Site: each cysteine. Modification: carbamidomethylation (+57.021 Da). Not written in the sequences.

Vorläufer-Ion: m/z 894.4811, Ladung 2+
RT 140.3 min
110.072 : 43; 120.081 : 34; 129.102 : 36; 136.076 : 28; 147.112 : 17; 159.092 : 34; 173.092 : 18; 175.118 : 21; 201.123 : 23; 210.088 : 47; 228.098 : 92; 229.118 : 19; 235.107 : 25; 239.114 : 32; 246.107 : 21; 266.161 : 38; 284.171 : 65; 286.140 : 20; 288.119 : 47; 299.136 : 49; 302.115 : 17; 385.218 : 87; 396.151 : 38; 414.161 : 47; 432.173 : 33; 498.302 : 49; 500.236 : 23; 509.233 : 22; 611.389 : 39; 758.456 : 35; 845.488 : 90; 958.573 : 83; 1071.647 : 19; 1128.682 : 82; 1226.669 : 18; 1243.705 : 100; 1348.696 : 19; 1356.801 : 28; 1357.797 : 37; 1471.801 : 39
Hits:
* GSTADLDGLLSFLLTHK - 0.99
PTMs: none
Molecular formula: C80H130N20O26
Explained intensity: 85%
Backbone bonds with an ion: 14 of 16
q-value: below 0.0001
Species: Mus musculus
Residues whose order the peaks leave open: G1-T3
Fragment assignments: 110.07: Imm-H, 120.08: Imm-F, 129.10: y1-H2O, 147.11: y1, 173.09: int(TA), 201.12: int(LS), 228.10: b3-H2O, 229.12: int(DL), 235.11: int(SF), 239.11: int(TH), 246.11: b3, 266.16: y2-H2O, 284.17: y2, 286.14: int(LDG), 288.12: int(TAD), 299.14: b4-H2O, 385.22: y3, 414.16: b5-H2O, 432.17: b5, 498.30: y4, 611.39: y5, 758.46: y6, 845.49: y7, 958.57: y8, 1071.65: y9, 1128.68: y10, 1226.67: y11-NH3, 1243.71: y11, 1356.80: y12, 1357.80: y12 M+1, 1471.80: y13

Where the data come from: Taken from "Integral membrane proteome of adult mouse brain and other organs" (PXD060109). Origin (species): Mus musculus. Experimental condition: genotype: wild type; material: kidney; extract: integral membrane fraction (carbonate-extracted); time: adult. Peptides were generated by digestion with trypsin.